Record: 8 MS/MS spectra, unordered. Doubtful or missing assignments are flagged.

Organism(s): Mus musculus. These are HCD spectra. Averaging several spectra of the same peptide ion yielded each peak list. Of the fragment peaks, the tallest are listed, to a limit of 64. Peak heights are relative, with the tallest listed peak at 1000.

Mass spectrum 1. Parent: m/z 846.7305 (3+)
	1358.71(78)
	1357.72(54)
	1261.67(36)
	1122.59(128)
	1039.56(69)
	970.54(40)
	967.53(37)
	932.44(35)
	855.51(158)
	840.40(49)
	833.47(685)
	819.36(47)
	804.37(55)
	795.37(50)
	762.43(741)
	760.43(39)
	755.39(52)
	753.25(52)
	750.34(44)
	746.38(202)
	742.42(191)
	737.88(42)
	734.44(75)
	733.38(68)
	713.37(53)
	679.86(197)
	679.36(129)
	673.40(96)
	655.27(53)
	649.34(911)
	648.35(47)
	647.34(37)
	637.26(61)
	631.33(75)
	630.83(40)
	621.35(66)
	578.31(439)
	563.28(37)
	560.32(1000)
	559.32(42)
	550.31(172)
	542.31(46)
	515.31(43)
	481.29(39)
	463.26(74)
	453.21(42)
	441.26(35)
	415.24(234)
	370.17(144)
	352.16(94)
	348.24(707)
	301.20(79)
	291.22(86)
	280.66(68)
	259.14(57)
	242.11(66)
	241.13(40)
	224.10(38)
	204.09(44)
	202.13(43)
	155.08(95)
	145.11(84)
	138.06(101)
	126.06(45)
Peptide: (itraq4)-GVNYALAPGS(ph)QTSDLS(ph)LPDGK(itraq4), tentative; or (itraq4)-GVNYALAPGSQTS(ph)DLS(ph)LPDGK(itraq4), doubtful; or (itraq4)-GVNYALAPGSQT(ph)SDLS(ph)LPDGK(itraq4), doubtful
These differ only in where the modification sits.
Source protein: H-2 class I histocompatibility antigen, K-D alpha chain (H2-K1, P01902) | Residues: 338-358
Ion assignments, taking the likeliest candidate:
	1358.71(78) [?]
	1357.72(54) [?]
	1261.67(36) [?]
	1122.59(128) [?]
	1039.56(69) [?]
	970.54(40) [?]
	967.53(37) [?]
	932.44(35) [?]
	855.51(158) [y7-H3PO4+]
	840.40(49) [y6+]
	833.47(685) [b7+]
	819.36(47) [?]
	804.37(55) [y14-H3PO4++]
	795.37(50) [?]
	762.43(741) [b6+]
	760.43(39) [?]
	755.39(52) [?]
	753.25(52) [?]
	750.34(44) [?]
	746.38(202) [?]
	742.42(191) [y6-H3PO4+]
	737.88(42) [?]
	734.44(75) [a6+]
	733.38(68) [?]
	713.37(53) [?]
	679.86(197) [?]
	679.36(129) [?]
	673.40(96) [y5+]
	655.27(53) [?]
	649.34(911) [b5+]
	648.35(47) [?]
	647.34(37) [?]
	637.26(61) [?]
	631.33(75) [b5-H2O+]
	630.83(40) [?]
	621.35(66) [a5+]
	578.31(439) [b4+]
	563.28(37) [?]
	560.32(1000) [y4+]
	559.32(42) [?]
	550.31(172) [a4+]
	542.31(46) [y4-H2O+]
	515.31(43) [?]
	481.29(39) [?]
	463.26(74) [y3+]
	453.21(42) [?]
	441.26(35) [?]
	415.24(234) [b3+]
	370.17(144) [?]
	352.16(94) [?]
	348.24(707) [y2+]
	301.20(79) [b2+]
	291.22(86) [y1+]
	280.66(68) [y4++]
	259.14(57) [?]
	242.11(66) [?]
	241.13(40) [?]
	224.10(38) [?]
	204.09(44) [?]
	202.13(43) [b1+]
	155.08(95) [int PG]
	145.11(84) [intact tag]
	138.06(101) [?]
	126.06(45) [?]

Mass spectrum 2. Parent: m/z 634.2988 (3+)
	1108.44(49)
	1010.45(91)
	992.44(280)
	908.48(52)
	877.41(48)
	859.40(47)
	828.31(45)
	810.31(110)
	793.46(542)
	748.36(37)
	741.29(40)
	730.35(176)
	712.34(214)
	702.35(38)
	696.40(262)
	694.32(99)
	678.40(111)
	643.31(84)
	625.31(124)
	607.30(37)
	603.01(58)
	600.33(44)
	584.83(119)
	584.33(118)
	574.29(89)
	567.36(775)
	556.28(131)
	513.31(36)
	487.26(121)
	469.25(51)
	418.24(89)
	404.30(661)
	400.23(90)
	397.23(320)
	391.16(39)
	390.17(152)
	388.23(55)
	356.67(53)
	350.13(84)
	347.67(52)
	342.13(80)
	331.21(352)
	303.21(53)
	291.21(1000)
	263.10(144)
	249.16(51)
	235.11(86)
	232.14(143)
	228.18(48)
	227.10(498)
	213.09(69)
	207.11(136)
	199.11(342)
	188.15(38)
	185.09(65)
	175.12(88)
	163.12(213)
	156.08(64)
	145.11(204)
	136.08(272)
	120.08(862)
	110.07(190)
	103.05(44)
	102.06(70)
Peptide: (itraq4)-SVSS(ph)SSSFDPEYIK(itraq4), leaning; or (itraq4)-SVSSS(ph)SSFDPEYIK(itraq4), doubtful; or (itraq4)-SVSSSS(ph)SFDPEYIK(itraq4), doubtful
These differ only in where the modification sits.
Source protein: Rho GTPase-activating protein 29 (Arhgap29, Q8CGF1) | Residues: 33-46
Ion assignments, taking the likeliest candidate:
	1108.44(49) [?]
	1010.45(91) [b9-H3PO4+]
	992.44(280) [?]
	908.48(52) [y6+]
	877.41(48) [?]
	859.40(47) [?]
	828.31(45) [?]
	810.31(110) [?]
	793.46(542) [y5+]
	748.36(37) [b7-H3PO4+]
	741.29(40) [b6-H2O+]
	730.35(176) [?]
	712.34(214) [?]
	702.35(38) [?]
	696.40(262) [y4+]
	694.32(99) [?]
	678.40(111) [y4-H2O+]
	643.31(84) [?]
	625.31(124) [?]
	607.30(37) [?]
	603.01(58) [?]
	600.33(44) [?]
	584.83(119) [?]
	584.33(118) [?]
	574.29(89) [b5-H3PO4+]
	567.36(775) [y3+]
	556.28(131) [?]
	513.31(36) [?]
	487.26(121) [b4-H3PO4+]
	469.25(51) [?]
	418.24(89) [b3+]
	404.30(661) [y2+]
	400.23(90) [b3-H2O+]
	397.23(320) [y5++]
	391.16(39) [int PEY isotope]
	390.17(152) [int PEY]
	388.23(55) [y5-H2O++]
	356.67(53) [?]
	350.13(84) [int SFD]
	347.67(52) [?]
	342.13(80) [int DPE]
	331.21(352) [b2+]
	303.21(53) [a2+]
	291.21(1000) [y1+]
	263.10(144) [int FD]
	249.16(51) [?]
	235.11(86) [int SF]
	232.14(143) [b1+]
	228.18(48) [?]
	227.10(498) [int PE]
	213.09(69) [int DP]
	207.11(136) [int SF-CO]
	199.11(342) [int PE-CO]
	188.15(38) [?]
	185.09(65) [int DP-CO]
	175.12(88) [?]
	163.12(213) [?]
	156.08(64) [?]
	145.11(204) [intact tag]
	136.08(272) [Imm-Y]
	120.08(862) [Imm-F]
	110.07(190) [?]
	103.05(44) [?]
	102.06(70) [Imm-E]

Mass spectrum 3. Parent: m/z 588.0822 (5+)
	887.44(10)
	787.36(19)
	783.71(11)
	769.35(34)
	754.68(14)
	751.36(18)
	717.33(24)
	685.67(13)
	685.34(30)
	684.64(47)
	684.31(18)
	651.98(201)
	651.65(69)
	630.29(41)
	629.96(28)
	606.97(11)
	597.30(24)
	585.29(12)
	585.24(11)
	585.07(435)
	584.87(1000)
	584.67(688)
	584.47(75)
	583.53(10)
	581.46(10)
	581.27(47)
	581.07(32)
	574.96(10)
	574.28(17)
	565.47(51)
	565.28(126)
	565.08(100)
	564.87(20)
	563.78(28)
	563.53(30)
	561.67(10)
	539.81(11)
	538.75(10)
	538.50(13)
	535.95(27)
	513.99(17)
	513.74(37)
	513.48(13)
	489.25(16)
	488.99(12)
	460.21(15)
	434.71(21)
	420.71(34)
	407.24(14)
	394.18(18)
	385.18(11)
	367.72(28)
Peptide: (itraq4)-YIYNS(ph)TYPRC(cam)DAVM(ox)RVVNRYR, doubtful; or (itraq4)-YIY(ph)NSTYPRC(cam)DAVM(ox)RVVNRYR, doubtful; or (itraq4)-YIYNSTYPRC(cam)DAVM(ox)RVVNRY(ph)R, doubtful; or (itraq4)-YIYNST(ph)YPRC(cam)DAVM(ox)RVVNRYR, doubtful
These differ only in where the modification sits.
Ion assignments, taking the likeliest candidate:
	887.44(10) [?]
	787.36(19) [?]
	783.71(11) [?]
	769.35(34) [y12-NH3++]
	754.68(14) [?]
	751.36(18) [?]
	717.33(24) [?]
	685.67(13) [?]
	685.34(30) [?]
	684.64(47) [?]
	684.31(18) [?]
	651.98(201) [?]
	651.65(69) [?]
	630.29(41) [?]
	629.96(28) [?]
	606.97(11) [?]
	597.30(24) [?]
	585.29(12) [?]
	585.24(11) [?]
	585.07(435) [parent-NH3^5 2nd isotope]
	584.87(1000) [parent-NH3^5 isotope]
	584.67(688) [parent-NH3^5]
	584.47(75) [parent-H2O^5]
	583.53(10) [?]
	581.46(10) [?]
	581.27(47) [?]
	581.07(32) [?]
	574.96(10) [?]
	574.28(17) [?]
	565.47(51) [?]
	565.28(126) [?]
	565.08(100) [?]
	564.87(20) [?]
	563.78(28) [?]
	563.53(30) [?]
	561.67(10) [?]
	539.81(11) [?]
	538.75(10) [?]
	538.50(13) [?]
	535.95(27) [?]
	513.99(17) [?]
	513.74(37) [?]
	513.48(13) [?]
	489.25(16) [?]
	488.99(12) [?]
	460.21(15) [?]
	434.71(21) [?]
	420.71(34) [?]
	407.24(14) [?]
	394.18(18) [?]
	385.18(11) [?]
	367.72(28) [?]

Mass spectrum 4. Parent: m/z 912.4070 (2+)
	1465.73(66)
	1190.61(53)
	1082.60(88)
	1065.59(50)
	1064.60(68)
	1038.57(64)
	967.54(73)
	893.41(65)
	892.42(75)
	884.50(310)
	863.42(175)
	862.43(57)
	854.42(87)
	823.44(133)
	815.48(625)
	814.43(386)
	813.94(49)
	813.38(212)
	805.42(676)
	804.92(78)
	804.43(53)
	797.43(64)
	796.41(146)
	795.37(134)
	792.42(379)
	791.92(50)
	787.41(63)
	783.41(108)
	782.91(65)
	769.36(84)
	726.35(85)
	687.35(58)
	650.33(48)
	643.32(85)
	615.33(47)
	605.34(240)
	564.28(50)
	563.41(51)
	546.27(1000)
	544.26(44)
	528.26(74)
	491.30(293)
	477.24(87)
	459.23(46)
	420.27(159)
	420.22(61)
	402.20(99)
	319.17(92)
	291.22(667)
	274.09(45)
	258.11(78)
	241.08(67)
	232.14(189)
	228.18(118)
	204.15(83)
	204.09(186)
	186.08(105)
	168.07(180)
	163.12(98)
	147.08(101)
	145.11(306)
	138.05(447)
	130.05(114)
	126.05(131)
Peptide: (itraq4)-SSTGS(ph)PTS(ph)PINAEK(itraq4), fairly confident
Source protein: Myosin light chain kinase, smooth muscle (Mylk, Q6PDN3) | Residues: 1794-1807
Ion assignments:
	1465.73(66) [?]
	1190.61(53) [?]
	1082.60(88) [y9-H3PO4+]
	1065.59(50) [?]
	1064.60(68) [?]
	1038.57(64) [?]
	967.54(73) [?]
	893.41(65) [?]
	892.42(75) [?]
	884.50(310) [y7-H3PO4+]
	863.42(175) [parent-H3PO4++]
	862.43(57) [?]
	854.42(87) [?]
	823.44(133) [?]
	815.48(625) [y6+]
	814.43(386) [?]
	813.94(49) [?]
	813.38(212) [?]
	805.42(676) [?]
	804.92(78) [?]
	804.43(53) [?]
	797.43(64) [?]
	796.41(146) [?]
	795.37(134) [?]
	792.42(379) [?]
	791.92(50) [?]
	787.41(63) [?]
	783.41(108) [?]
	782.91(65) [?]
	769.36(84) [?]
	726.35(85) [?]
	687.35(58) [?]
	650.33(48) [?]
	643.32(85) [b6-H3PO4+]
	615.33(47) [?]
	605.34(240) [y4+]
	564.28(50) [?]
	563.41(51) [?]
	546.27(1000) [b5-H3PO4+]
	544.26(44) [?]
	528.26(74) [?]
	491.30(293) [y3+]
	477.24(87) [b4+]
	459.23(46) [b4-H2O+]
	420.27(159) [?]
	420.22(61) [b3+]
	402.20(99) [?]
	319.17(92) [b2+]
	291.22(667) [y1+]
	274.09(45) [?]
	258.11(78) [?]
	241.08(67) [?]
	232.14(189) [b1+]
	228.18(118) [?]
	204.15(83) [a1+]
	204.09(186) [?]
	186.08(105) [?]
	168.07(180) [?]
	163.12(98) [?]
	147.08(101) [?]
	145.11(306) [intact tag]
	138.05(447) [?]
	130.05(114) [?]
	126.05(131) [?]

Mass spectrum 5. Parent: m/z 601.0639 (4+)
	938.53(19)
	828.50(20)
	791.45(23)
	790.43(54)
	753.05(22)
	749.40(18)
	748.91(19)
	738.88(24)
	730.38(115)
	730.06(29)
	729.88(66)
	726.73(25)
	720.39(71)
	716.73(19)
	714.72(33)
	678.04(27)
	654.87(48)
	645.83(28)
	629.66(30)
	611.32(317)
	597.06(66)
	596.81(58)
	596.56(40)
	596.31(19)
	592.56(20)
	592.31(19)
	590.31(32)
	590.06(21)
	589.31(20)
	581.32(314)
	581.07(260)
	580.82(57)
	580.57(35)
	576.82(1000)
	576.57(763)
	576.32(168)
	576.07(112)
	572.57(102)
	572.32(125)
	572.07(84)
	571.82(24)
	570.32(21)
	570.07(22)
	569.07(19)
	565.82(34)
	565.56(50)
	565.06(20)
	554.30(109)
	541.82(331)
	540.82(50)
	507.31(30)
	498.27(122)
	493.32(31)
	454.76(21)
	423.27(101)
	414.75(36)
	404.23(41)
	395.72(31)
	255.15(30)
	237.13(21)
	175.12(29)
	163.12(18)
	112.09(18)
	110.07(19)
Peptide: (itraq4)-K(itraq4)GSGARPAS(ph)PESTPRPGQPR, fairly confident
Source protein: Perilipin-1 (Plin1, Q8CGN5) | Residues: 431-450
Ion assignments:
	938.53(19) [?]
	828.50(20) [b6-NH3+]
	791.45(23) [y7-NH3+ isotope]
	790.43(54) [y7-NH3+]
	753.05(22) [?]
	749.40(18) [b13-H3PO4++ isotope]
	748.91(19) [b13-H3PO4++]
	738.88(24) [?]
	730.38(115) [y14-H3PO4++ isotope]
	730.06(29) [?]
	729.88(66) [y14-H3PO4++]
	726.73(25) [?]
	720.39(71) [?]
	716.73(19) [?]
	714.72(33) [?]
	678.04(27) [?]
	654.87(48) [b11-H3PO4++]
	645.83(28) [y12-H3PO4++]
	629.66(30) [?]
	611.32(317) [y11++]
	597.06(66) [parent-NH3++++ isotope]
	596.81(58) [parent-NH3++++]
	596.56(40) [parent-H2O++++]
	596.31(19) [?]
	592.56(20) [?]
	592.31(19) [?]
	590.31(32) [?]
	590.06(21) [?]
	589.31(20) [?]
	581.32(314) [?]
	581.07(260) [?]
	580.82(57) [?]
	580.57(35) [?]
	576.82(1000) [parent-H3PO4++++ isotope]
	576.57(763) [parent-H3PO4++++]
	576.32(168) [?]
	576.07(112) [?]
	572.57(102) [?]
	572.32(125) [?]
	572.07(84) [?]
	571.82(24) [?]
	570.32(21) [?]
	570.07(22) [?]
	569.07(19) [?]
	565.82(34) [?]
	565.56(50) [?]
	565.06(20) [?]
	554.30(109) [y5+]
	541.82(331) [b9-H3PO4++]
	540.82(50) [?]
	507.31(30) [b8++]
	498.27(122) [y9++]
	493.32(31) [?]
	454.76(21) [y8++]
	423.27(101) [b6++]
	414.75(36) [b6-NH3++]
	404.23(41) [y7++]
	395.72(31) [y7-NH3++]
	255.15(30) [y2-NH3+]
	237.13(21) [?]
	175.12(29) [y1+]
	163.12(18) [?]
	112.09(18) [Imm-R-NH3]
	110.07(19) [?]

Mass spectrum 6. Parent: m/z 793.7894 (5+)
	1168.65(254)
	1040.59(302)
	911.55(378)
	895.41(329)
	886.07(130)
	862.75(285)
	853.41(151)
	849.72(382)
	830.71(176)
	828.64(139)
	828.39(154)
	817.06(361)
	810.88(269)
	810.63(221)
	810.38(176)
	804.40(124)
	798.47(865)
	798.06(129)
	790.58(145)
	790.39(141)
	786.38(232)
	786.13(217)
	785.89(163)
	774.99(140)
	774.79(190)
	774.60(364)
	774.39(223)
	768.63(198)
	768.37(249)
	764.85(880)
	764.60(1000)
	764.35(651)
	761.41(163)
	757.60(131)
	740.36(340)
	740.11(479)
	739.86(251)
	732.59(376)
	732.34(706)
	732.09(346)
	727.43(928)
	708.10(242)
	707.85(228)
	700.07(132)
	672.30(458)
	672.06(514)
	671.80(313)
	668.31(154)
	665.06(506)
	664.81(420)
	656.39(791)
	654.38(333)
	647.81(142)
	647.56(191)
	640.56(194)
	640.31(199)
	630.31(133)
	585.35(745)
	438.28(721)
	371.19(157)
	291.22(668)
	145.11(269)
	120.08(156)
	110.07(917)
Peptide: (itraq4)-VAGGRS(ph)PSARPSDRPGDDTQEEGHIQELAAAFFK(itraq4), leaning; or (itraq4)-VAGGRSPSARPS(ph)DRPGDDTQEEGHIQELAAAFFK(itraq4), doubtful; or (itraq4)-VAGGRSPS(ph)ARPSDRPGDDTQEEGHIQELAAAFFK(itraq4), doubtful
These differ only in where the modification sits.
Source protein: Schlafen family member 1 (Slfn1, Q9Z0I7) | Residues: 146-179
Ion assignments, taking the likeliest candidate:
	1168.65(254) [y9+]
	1040.59(302) [y8+]
	911.55(378) [y7+]
	895.41(329) [b24+++]
	886.07(130) [?]
	862.75(285) [?]
	853.41(151) [?]
	849.72(382) [b23+++]
	830.71(176) [b22+++]
	828.64(139) [?]
	828.39(154) [?]
	817.06(361) [?]
	810.88(269) [?]
	810.63(221) [?]
	810.38(176) [?]
	804.40(124) [?]
	798.47(865) [y6+]
	798.06(129) [?]
	790.58(145) [parent-NH3^5 isotope]
	790.39(141) [parent-NH3^5]
	786.38(232) [?]
	786.13(217) [?]
	785.89(163) [?]
	774.99(140) [?]
	774.79(190) [?]
	774.60(364) [?]
	774.39(223) [?]
	768.63(198) [?]
	768.37(249) [?]
	764.85(880) [?]
	764.60(1000) [?]
	764.35(651) [?]
	761.41(163) [?]
	757.60(131) [?]
	740.36(340) [?]
	740.11(479) [?]
	739.86(251) [?]
	732.59(376) [?]
	732.34(706) [?]
	732.09(346) [?]
	727.43(928) [y5+]
	708.10(242) [?]
	707.85(228) [?]
	700.07(132) [?]
	672.30(458) [?]
	672.06(514) [?]
	671.80(313) [?]
	668.31(154) [b18+++]
	665.06(506) [?]
	664.81(420) [?]
	656.39(791) [y4+]
	654.38(333) [b6-H3PO4+]
	647.81(142) [?]
	647.56(191) [?]
	640.56(194) [?]
	640.31(199) [?]
	630.31(133) [?]
	585.35(745) [b5+]
	438.28(721) [y2+]
	371.19(157) [int IQE]
	291.22(668) [y1+]
	145.11(269) [intact tag]
	120.08(156) [Imm-F]
	110.07(917) [Imm-H]

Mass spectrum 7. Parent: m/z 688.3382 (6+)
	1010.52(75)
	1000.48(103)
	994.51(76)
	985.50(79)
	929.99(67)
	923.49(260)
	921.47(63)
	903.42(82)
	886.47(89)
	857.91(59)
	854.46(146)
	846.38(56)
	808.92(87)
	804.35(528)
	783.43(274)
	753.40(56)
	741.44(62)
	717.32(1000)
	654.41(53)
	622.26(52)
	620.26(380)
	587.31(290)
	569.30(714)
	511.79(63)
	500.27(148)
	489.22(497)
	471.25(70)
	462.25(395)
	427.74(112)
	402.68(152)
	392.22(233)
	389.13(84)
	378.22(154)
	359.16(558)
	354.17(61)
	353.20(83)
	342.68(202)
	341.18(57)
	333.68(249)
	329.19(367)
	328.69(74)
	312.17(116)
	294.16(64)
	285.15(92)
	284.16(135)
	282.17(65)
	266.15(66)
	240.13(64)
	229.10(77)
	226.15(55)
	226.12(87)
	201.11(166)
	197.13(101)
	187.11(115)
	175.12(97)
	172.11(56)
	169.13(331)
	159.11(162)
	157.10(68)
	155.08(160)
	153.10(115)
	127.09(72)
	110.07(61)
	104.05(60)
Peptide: (itraq4)-HAFSPVAS(ph)VESASGETLHSPK(itraq4)VGQPGAAGPVSPMC(cam)PGR, tentative; or (itraq4)-HAFSPVASVESASGETLHS(ph)PK(itraq4)VGQPGAAGPVSPMC(cam)PGR, doubtful; or (itraq4)-HAFSPVASVES(ph)ASGETLHSPK(itraq4)VGQPGAAGPVSPMC(cam)PGR, doubtful; or (itraq4)-HAFSPVASVESAS(ph)GETLHSPK(itraq4)VGQPGAAGPVSPMC(cam)PGR, doubtful
These differ only in where the modification sits.
Source protein: Alpha-2-HS-glycoprotein (Ahsg, P29699) | Residues: 302-339
Ion assignments, taking the likeliest candidate:
	1010.52(75) [?]
	1000.48(103) [y9+]
	994.51(76) [?]
	985.50(79) [?]
	929.99(67) [?]
	923.49(260) [b8-H3PO4+]
	921.47(63) [?]
	903.42(82) [y8+]
	886.47(89) [?]
	857.91(59) [?]
	854.46(146) [b7+]
	846.38(56) [?]
	808.92(87) [?]
	804.35(528) [y7+]
	783.43(274) [b6+]
	753.40(56) [?]
	741.44(62) [?]
	717.32(1000) [y6+]
	654.41(53) [int PK(itraq4)VGQ]
	622.26(52) [?]
	620.26(380) [y5+]
	587.31(290) [b4+]
	569.30(714) [b4-H2O+]
	511.79(63) [?]
	500.27(148) [b3+]
	489.22(497) [y4+]
	471.25(70) [?]
	462.25(395) [b8-H3PO4++]
	427.74(112) [b7++]
	402.68(152) [y7++]
	392.22(233) [b6++]
	389.13(84) [int PMC(cam)]
	378.22(154) [?]
	359.16(558) [y6++]
	354.17(61) [int QPGA]
	353.20(83) [b2+]
	342.68(202) [b5++]
	341.18(57) [int GPVS]
	333.68(249) [b5-H2O++]
	329.19(367) [y3+]
	328.69(74) [?]
	312.17(116) [y3-NH3+]
	294.16(64) [b4++]
	285.15(92) [b4-H2O++]
	284.16(135) [int SPV]
	282.17(65) [b1+]
	266.15(66) [int SPV-H2O]
	240.13(64) [?]
	229.10(77) [int PM]
	226.15(55) [?]
	226.12(87) [int QP]
	201.11(166) [int PM-CO]
	197.13(101) [int PV]
	187.11(115) [int VS]
	175.12(97) [y1+]
	172.11(56) [?]
	169.13(331) [int PV-CO]
	159.11(162) [int VS-CO]
	157.10(68) [int VG]
	155.08(160) [int PG]
	153.10(115) [?]
	127.09(72) [int PG-CO]
	110.07(61) [Imm-H]
	104.05(60) [Imm-M]

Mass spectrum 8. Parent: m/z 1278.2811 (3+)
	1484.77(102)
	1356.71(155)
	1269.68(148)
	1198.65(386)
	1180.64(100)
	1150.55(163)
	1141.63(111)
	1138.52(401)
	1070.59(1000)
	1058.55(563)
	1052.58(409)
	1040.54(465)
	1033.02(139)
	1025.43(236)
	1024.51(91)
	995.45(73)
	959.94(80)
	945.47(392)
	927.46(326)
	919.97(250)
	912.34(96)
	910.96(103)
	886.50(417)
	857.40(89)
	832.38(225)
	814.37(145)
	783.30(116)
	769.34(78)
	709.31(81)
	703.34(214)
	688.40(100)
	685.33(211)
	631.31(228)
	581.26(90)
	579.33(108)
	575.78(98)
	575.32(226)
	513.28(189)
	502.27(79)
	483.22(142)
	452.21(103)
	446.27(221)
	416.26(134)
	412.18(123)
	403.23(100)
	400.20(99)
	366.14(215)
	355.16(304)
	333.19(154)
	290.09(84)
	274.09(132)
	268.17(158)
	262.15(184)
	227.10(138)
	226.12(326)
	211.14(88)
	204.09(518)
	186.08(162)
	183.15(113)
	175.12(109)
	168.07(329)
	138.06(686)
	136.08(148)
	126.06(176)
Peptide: (itraq4)-EGS(ph)LGDELLPLGYAEPEPQEGASAGAPSPTLELASR, confident
Source protein: BTB/POZ domain-containing protein KCTD12 (Kctd12, Q6WVG3) | Residues: 151-186
Ion assignments:
	1484.77(102) [y16+]
	1356.71(155) [y14+]
	1269.68(148) [y13+]
	1198.65(386) [y12+]
	1180.64(100) [y12-H2O+]
	1150.55(163) [?]
	1141.63(111) [y11+]
	1138.52(401) [b9+]
	1070.59(1000) [y10+]
	1058.55(563) [?]
	1052.58(409) [y10-H2O+]
	1040.54(465) [b9-H3PO4+]
	1033.02(139) [y21++]
	1025.43(236) [b8+]
	1024.51(91) [y21-NH3++]
	995.45(73) [?]
	959.94(80) [?]
	945.47(392) [?]
	927.46(326) [b8-H3PO4+]
	919.97(250) [y19++]
	912.34(96) [?]
	910.96(103) [y19-H2O++]
	886.50(417) [y8+]
	857.40(89) [?]
	832.38(225) [?]
	814.37(145) [b7-H3PO4+]
	783.30(116) [b6+]
	769.34(78) [?]
	709.31(81) [?]
	703.34(214) [?]
	688.40(100) [y6+]
	685.33(211) [b6-H3PO4+]
	631.31(228) [int PLGYAE]
	581.26(90) [int PEPQE]
	579.33(108) [?]
	575.78(98) [?]
	575.32(226) [y5+]
	513.28(189) [b4-H3PO4+]
	502.27(79) [int PLGYA]
	483.22(142) [int PQEGA]
	452.21(103) [int PEPQ]
	446.27(221) [y4+]
	416.26(134) [?]
	412.18(123) [int PQEG]
	403.23(100) [?]
	400.20(99) [b3-H3PO4+]
	366.14(215) [?]
	355.16(304) [int EPQ]
	333.19(154) [y3+]
	290.09(84) [?]
	274.09(132) [?]
	268.17(158) [int PLG]
	262.15(184) [y2+]
	227.10(138) [int EP]
	226.12(326) [int PQ]
	211.14(88) [int LP]
	204.09(518) [?]
	186.08(162) [?]
	183.15(113) [int LP-CO]
	175.12(109) [y1+]
	168.07(329) [?]
	138.06(686) [?]
	136.08(148) [Imm-Y]
	126.06(176) [?]